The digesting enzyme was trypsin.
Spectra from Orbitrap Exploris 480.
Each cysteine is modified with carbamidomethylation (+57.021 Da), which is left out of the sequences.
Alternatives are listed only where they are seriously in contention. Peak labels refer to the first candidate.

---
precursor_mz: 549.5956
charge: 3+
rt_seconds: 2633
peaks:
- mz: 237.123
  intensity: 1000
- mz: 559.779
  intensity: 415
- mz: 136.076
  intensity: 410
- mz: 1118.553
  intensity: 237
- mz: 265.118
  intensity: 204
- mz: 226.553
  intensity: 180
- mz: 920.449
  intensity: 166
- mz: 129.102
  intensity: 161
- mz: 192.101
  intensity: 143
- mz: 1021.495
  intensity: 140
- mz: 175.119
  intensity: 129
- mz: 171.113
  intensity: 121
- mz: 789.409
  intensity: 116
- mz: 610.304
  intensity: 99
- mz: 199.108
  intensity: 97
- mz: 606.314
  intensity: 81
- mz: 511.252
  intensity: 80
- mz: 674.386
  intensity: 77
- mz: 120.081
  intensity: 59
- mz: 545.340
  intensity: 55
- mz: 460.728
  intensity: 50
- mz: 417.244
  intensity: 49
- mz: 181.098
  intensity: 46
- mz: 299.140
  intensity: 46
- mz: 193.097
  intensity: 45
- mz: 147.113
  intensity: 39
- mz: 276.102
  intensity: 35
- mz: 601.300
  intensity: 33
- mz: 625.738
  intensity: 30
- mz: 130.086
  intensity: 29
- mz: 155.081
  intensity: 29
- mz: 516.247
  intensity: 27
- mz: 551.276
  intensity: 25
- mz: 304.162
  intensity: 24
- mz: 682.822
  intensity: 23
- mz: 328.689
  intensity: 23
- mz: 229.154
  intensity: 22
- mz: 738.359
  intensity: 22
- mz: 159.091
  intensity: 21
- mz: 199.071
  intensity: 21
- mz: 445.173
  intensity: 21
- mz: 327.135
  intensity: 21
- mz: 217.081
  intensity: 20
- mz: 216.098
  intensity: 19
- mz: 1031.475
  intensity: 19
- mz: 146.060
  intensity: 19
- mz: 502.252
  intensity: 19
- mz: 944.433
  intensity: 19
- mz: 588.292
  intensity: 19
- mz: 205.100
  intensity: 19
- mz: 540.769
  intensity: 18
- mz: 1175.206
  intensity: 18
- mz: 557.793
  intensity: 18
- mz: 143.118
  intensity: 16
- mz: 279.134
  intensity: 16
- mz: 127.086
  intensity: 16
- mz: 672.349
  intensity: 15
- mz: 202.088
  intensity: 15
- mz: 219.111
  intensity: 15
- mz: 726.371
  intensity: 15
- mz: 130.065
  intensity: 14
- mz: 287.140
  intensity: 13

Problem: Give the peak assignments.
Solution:
ion	m/z
imm Y	136.076
int. TP-CO	171.113
y1	175.119
int. TP-H2O	181.098
int. TP	199.108
a2	237.123
b2	265.118
int. YY-CO	299.140
y2	304.162
int. YY	327.135
y5-H2O^2	328.689
y3	417.244
int. PTMD	445.173
y7^2	460.728
y8-H2O^2	502.252
y8^2	511.252
y4	545.340
y9^2	559.779
y10-H2O^2	601.300
y10^2	610.304
y5	674.386
y6	789.409
y7	920.449
y8	1021.495
y9	1118.553

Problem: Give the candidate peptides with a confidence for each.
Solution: TYYTPTMDEKLER
Estimated confidence: confident, 99%

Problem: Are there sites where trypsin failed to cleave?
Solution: Cleavage was missed after K10, for a total of 1.

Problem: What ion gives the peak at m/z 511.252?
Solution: For m/z 511.252, the assignment is y8^2: the last 8 residues (TMDEKLER), charge 2+.